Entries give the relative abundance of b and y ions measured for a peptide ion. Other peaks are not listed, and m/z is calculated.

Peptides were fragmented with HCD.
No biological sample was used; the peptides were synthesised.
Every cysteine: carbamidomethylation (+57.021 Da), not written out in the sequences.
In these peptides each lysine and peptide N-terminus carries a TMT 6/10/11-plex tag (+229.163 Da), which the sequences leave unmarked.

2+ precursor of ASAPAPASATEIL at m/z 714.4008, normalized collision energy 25
(132.102,43) y1
(245.186,214) y2
(301.207,14) b1
(374.229,29) y3
(388.239,29) b2
(459.276,157) b3
(475.276,29) y4
(627.366,999) b5
(795.456,243) b7
(801.435,43) y8
(882.488,100) b8
(953.525,157) b9
(1054.573,57) b10
(1183.616,200) b11

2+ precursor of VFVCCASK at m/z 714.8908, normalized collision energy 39
(329.239,999) b1
(376.276,350) y1
(427.707,10) y5(2+)
(463.308,350) y2
(476.307,749) b2
(534.345,230) y3
(575.375,310) b3
(694.376,220) y4
(735.406,120) b4
(854.406,350) y5
(895.437,90) b5
(953.475,170) y6
(966.474,70) b6
(1053.506,50) b7
(1100.543,260) y7

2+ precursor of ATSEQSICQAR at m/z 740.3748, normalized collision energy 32
(175.119,779) y1
(246.156,120) y2
(301.207,799) b1
(374.215,90) y3
(402.255,350) b2
(489.287,140) b3
(534.245,220) y4
(618.330,549) b4
(647.329,110) y5
(734.361,320) y6
(746.388,430) b5
(833.420,549) b6
(862.420,490) y7
(946.504,839) b7
(991.463,160) y8
(1078.495,579) y9
(1106.535,390) b8
(1179.542,999) y10
(1234.594,220) b9
(1305.631,420) b10

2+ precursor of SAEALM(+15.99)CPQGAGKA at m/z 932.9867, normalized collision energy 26
(317.202,140) b1
(388.239,200) b2
(447.313,100) y2
(504.334,350) y3
(517.282,539) b3
(575.371,120) y4
(588.319,370) b4
(632.393,300) y5
(701.403,490) b5
(848.439,370) b6
(857.504,839) y7
(888.463,999) b13(2+)
(1008.469,370) b7
(1017.535,400) y8
(1164.570,170) y9
(1233.581,80) b9
(1277.654,80) y10
(1348.691,100) y11
(1361.639,90) b11

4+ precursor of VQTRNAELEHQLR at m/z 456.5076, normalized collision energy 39
(175.119,220) y1
(277.164,230) y4(2+)
(288.203,180) y2
(329.239,90) b1
(341.685,10) y5(2+)
(357.727,70) b4(2+)
(414.748,160) b5(2+)
(416.262,480) y3
(450.267,220) b6(2+)
(456.244,20) y11(3+)
(457.297,60) b2
(469.923,30) b10(3+)
(498.267,10) y8(2+)
(512.609,10) b11(3+)
(514.788,999) b7(2+)
(553.320,290) y4
(558.345,50) b3
(571.330,210) b8(2+)
(635.851,350) b9(2+)
(682.363,90) y5
(704.381,20) b10(2+)
(747.892,40) y12(2+)
(795.447,30) y6
(1028.569,30) b7

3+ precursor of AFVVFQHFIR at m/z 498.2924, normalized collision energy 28
(175.119,310) y1
(286.669,689) y4(2+)
(288.203,210) y2
(301.207,120) b1
(350.698,60) y5(2+)
(424.232,320) y6(2+)
(435.271,599) y3
(448.276,509) b2
(473.767,80) y7(2+)
(529.803,110) b7(2+)
(547.344,999) b3
(572.330,689) y4
(603.337,30) b8(2+)
(646.413,739) b4
(659.879,10) b9(2+)
(700.389,260) y5
(793.481,160) b5
(847.457,220) y6
(921.540,110) b6
(946.526,40) y7

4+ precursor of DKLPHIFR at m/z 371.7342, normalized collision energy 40
(175.119,400) y1
(286.669,50) y4(2+)
(322.187,310) y2
(335.195,10) y5(2+)
(345.197,430) b1
(351.731,999) b2(2+)
(408.273,410) b3(2+)
(435.271,320) y3
(437.273,10) b7(3+)
(456.800,20) b4(2+)
(572.330,140) y4
(669.383,80) y5
(702.455,20) b2

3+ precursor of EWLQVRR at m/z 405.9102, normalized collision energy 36
(175.119,949) y1
(215.648,60) y3(2+)
(279.677,40) y4(2+)
(331.220,220) y2
(336.219,60) y5(2+)
(359.213,869) b1
(429.259,420) y6(2+)
(430.288,50) y3
(521.306,90) b6(2+)
(545.292,999) b2
(558.347,110) y4
(658.376,300) b3
(671.431,60) y5
(786.435,120) b4
(857.510,40) y6
(885.503,50) b5

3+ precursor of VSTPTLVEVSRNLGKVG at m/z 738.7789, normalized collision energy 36
(329.239,735) b1
(416.271,339) b2
(486.811,38) y7(2+)
(517.318,471) b3
(530.327,38) y8(2+)
(532.366,75) y3
(579.861,584) y9(2+)
(589.387,396) y4
(644.383,94) y10(2+)
(693.917,57) y11(2+)
(699.911,189) b11(2+)
(702.471,207) y5
(715.419,320) b5
(750.459,57) y12(2+)
(756.933,94) b12(2+)
(813.475,170) b13(2+)
(816.514,302) y6
(828.503,452) b6
(841.986,38) b14(2+)
(849.509,754) y14(2+)
(900.033,226) y15(2+)
(927.571,207) b7
(943.549,999) y16(2+)
(1056.614,283) b8
(1059.647,57) y8
(1158.716,57) y9
(1287.758,75) y10
(1386.827,57) y11

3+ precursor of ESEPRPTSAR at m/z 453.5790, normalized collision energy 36
(175.119,160) y1
(266.148,40) y5(2+)
(333.188,20) y3
(344.198,40) y6(2+)
(359.213,90) b1
(392.725,999) y7(2+)
(414.724,50) b5(2+)
(434.236,40) y4
(446.245,150) b2
(500.762,60) y9(2+)
(531.289,350) y5
(557.291,70) b8(2+)
(575.287,420) b3
(592.809,20) b9(2+)